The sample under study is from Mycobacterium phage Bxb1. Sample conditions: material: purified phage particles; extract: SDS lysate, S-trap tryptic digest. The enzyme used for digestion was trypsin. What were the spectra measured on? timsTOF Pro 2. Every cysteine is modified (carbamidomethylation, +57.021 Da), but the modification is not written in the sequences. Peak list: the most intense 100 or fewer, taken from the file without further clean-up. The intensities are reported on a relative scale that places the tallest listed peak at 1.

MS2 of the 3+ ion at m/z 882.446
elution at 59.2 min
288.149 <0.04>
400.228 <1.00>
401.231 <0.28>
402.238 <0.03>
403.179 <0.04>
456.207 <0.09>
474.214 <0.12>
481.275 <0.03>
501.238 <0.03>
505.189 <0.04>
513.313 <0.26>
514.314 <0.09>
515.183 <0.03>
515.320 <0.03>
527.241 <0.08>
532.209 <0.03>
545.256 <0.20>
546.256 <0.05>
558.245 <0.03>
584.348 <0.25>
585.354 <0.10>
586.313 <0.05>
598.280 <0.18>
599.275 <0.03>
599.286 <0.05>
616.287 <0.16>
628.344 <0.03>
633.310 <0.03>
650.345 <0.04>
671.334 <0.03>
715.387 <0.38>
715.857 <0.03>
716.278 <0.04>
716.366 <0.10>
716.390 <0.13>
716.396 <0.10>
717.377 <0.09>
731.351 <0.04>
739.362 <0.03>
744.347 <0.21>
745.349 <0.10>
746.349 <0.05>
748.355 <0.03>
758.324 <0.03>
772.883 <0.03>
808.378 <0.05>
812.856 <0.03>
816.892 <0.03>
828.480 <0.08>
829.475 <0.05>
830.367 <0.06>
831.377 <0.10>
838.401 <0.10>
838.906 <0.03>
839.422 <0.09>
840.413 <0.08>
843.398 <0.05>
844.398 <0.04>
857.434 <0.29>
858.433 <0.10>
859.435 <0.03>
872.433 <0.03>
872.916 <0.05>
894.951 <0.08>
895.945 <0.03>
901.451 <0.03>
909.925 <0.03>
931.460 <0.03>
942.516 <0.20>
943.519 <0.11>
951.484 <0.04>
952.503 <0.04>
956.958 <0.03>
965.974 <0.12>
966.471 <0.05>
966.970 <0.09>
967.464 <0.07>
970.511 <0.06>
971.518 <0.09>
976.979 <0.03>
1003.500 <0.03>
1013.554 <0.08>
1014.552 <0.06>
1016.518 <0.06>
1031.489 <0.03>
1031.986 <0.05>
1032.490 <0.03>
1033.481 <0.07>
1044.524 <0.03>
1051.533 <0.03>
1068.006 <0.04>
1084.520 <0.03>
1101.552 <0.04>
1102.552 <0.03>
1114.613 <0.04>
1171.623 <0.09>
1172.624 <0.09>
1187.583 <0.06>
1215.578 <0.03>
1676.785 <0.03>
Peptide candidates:
1. SVTDAAAQILMNMQGTANLMAIPQR - 0.99
PTMs: none
Molecular formula: C110H189N33O36S3
Share of listed intensity explained: 71%
Bonds covered: 20 of 24
Precursor neutral mass: 2644.316 Da
Order taken from the database: S1-T3, P23-R25
Peak labels: 288.149 is b3, 400.228 is y3, 401.231 is y3 13C, 402.238 is y3 13C2, 403.179 is b4, 456.207 is b5-H2O, 474.214 is b5, 505.189 is internal-MNMQ, 513.313 is y4, 514.314 is y4 13C, 515.320 is y4 13C2, 527.241 is b6-H2O, 545.256 is b6, 546.256 is b6 13C, 584.348 is y5, 585.354 is y5 13C, 586.313 is y11 2+, 598.280 is b7-H2O, 599.286 is b7-H2O 13C, 616.287 is b7, 650.345 is y12 2+, 715.387 is y6, 715.857 is y13 2+, 744.347 is b8, 745.349 is b8 13C, 746.349 is b8 13C2, 772.883 is y14 2+, 828.480 is y7, 838.401 is y15 2+, 838.906 is y15 2+ 13C, 839.422 is b9-H2O, 840.413 is b9-NH3, 857.434 is b9, 858.433 is b9 13C, 859.435 is b9 13C2, 894.951 is y16 2+, 942.516 is y8, 943.519 is y8 13C, 951.484 is y17 2+, 952.503 is b10-H2O, 970.511 is b10, 1013.554 is y9, 1014.552 is y9 13C, 1084.520 is b11-NH3, 1101.552 is b11, 1102.552 is b11 13C, 1114.613 is y10, 1171.623 is y11, 1172.624 is y11 13C, 1215.578 is b12